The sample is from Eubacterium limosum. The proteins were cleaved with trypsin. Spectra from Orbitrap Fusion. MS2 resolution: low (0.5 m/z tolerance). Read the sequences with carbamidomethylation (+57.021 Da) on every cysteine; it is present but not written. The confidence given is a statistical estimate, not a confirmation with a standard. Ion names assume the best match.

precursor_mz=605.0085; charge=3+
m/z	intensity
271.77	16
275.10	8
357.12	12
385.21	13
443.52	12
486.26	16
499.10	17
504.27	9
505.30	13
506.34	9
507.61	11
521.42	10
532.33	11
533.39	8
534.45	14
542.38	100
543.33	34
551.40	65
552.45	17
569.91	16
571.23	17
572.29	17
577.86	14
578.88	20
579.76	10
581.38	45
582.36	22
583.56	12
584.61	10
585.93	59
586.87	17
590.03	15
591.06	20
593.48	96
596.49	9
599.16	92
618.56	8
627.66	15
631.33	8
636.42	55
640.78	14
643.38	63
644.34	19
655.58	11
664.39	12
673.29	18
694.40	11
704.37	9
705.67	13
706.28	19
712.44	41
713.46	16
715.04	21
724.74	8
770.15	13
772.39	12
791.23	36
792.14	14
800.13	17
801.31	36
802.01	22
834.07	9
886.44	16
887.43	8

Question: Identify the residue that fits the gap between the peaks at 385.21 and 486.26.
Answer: The gap is 101.05, which matches threonine (T), residue mass 101.05.

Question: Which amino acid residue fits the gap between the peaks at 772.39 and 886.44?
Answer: It works out to 114.05, which fits asparagine (N) (residue mass 114.04).

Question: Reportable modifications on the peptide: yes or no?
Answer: The answer is no.

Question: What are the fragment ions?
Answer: y3 +GAK 275.10, y6 +PGL 542.38, y7 +T 643.38, y8 +E 772.39, y9 +N 886.44, y11^2 +SQ 551.40, y13^2 +IL 664.39, y14^2 +T 715.04, y16^2 +GI 800.13, b4 385.21, b5 +T 486.26, b7 +IL 712.44, b10^2 +SQN 521.42, b11^2 +E 585.93, b12^2 +T 636.42, b15^2 +PGL 770.15, b17^2 +GA 834.07, b6-H2O 581.38, b7-H2O 694.40, y6+i 543.33, b6-H2O+i 582.36, y7+i 644.34, y9+i 887.43

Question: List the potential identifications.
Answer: ITGITILSQNETPGLGAK - 99%

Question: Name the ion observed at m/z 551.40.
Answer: The ion observed at m/z 551.40 is y11^2. It represents the last 11 residues (SQNETPGLGAK), charge 2+.

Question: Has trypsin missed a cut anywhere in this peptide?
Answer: No site was missed.

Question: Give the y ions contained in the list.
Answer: y3, y6, y7, y8, y9, y11, y13, y14 and y16.

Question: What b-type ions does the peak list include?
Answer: b4, b5, b7, b10, b11, b12, b15 and b17.